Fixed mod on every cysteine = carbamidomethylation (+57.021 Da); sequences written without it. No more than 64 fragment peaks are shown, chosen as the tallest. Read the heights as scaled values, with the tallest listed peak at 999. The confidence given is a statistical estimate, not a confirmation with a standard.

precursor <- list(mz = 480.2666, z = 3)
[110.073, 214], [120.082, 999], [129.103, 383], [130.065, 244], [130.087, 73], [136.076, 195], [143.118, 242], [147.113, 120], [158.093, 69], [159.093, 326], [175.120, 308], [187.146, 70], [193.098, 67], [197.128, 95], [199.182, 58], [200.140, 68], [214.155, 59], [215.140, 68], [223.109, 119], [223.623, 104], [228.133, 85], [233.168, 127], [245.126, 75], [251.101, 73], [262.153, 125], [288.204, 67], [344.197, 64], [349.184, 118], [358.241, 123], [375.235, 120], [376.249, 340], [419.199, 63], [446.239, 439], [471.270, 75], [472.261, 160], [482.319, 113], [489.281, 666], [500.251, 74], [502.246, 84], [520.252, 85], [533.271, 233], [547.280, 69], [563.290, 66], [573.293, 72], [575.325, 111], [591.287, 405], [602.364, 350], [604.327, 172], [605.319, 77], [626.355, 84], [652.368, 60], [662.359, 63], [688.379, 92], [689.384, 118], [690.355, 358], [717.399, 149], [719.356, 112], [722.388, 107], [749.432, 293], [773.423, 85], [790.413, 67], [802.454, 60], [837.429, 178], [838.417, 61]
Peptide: M(ox)K(me)ETAVFINISR, probability 65%; or M(ox)KE(me)TAVFINISR, probability 20%
Protein: Glyoxylate reductase/hydroxypyruvate reductase (GRHPR, Q9UBQ7) | Position in protein: 234-245 | Species: Homo sapiens | Neutral mass: 1437.778 Da
Peak annotations (first sequence):
175.120,y1
262.153,y2
375.235,y3
489.281,y4
602.364,y5
749.432,y6
575.325,y10²⁺
419.199,b3
520.252,b4
591.287,b5
690.355,b6
837.429,b7
158.093,y1-NH3
245.126,y2-NH3
471.270,y4-H2O
472.261,y4-NH3
502.246,b4-H2O
626.355,b6-CH4SO
773.423,b7-CH4SO
563.290,a5
662.359,a6
120.082,imm(F)

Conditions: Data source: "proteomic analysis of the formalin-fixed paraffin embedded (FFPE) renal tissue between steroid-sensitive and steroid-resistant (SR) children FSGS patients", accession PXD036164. Origin (species): Homo sapiens. Pediatric focal segmental glomerulosclerosis patients were compared by steroid response to find proteins and pathways linked to steroid resistance. Formalin-fixed paraffin-embedded renal biopsies from steroid-sensitive and steroid-resistant patients were profiled by label-free LC-MS/MS proteomics. The peptides result from digestion with trypsin. Tandem mass spectra were obtained on Q Exactive HF by means of HCD fragmentation.